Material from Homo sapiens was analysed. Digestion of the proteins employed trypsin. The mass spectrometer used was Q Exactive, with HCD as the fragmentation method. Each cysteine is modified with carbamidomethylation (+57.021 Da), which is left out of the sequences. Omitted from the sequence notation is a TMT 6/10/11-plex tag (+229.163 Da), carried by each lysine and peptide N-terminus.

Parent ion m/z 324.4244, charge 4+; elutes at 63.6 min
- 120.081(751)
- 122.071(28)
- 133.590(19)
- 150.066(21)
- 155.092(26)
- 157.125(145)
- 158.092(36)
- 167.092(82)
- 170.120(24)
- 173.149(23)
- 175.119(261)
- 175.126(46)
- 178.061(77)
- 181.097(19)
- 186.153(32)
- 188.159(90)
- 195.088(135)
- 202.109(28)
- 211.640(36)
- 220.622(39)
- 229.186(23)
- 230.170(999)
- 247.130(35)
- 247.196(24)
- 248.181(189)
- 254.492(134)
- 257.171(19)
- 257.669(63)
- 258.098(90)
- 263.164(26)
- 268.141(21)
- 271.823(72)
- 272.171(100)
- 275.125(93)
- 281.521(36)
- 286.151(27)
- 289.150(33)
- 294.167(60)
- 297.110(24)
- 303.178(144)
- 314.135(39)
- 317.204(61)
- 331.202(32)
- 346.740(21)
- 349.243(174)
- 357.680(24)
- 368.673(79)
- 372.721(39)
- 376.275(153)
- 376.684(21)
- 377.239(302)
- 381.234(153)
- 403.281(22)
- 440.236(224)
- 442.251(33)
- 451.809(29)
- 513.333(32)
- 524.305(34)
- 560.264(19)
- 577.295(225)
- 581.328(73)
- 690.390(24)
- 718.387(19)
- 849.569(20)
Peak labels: 120.081 -> imm(F), 158.092 -> y1-NH3, 175.119 -> y1, 220.622 -> y3^2, 230.170 -> tag ion, 286.151 -> y2-NH3, 289.150 -> y4^2, 303.178 -> y2, 349.243 -> a1, 357.680 -> y5^2, 377.239 -> b1, 440.236 -> y3, 524.305 -> b2, 560.264 -> y4-NH3, 577.295 -> y4, 581.328 -> b3, 690.390 -> a4, 718.387 -> b4
Candidate sequences:
- FFGHHHQR (very strong, 99%)
Modifications: only the fixed ones | Calculated monoisotopic mass: 1293.6682 Da | Precursor error: +0.2 ppm | Backbone bonds with an ion: 7 of 7 | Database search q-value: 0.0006 | Organism: Homo sapiens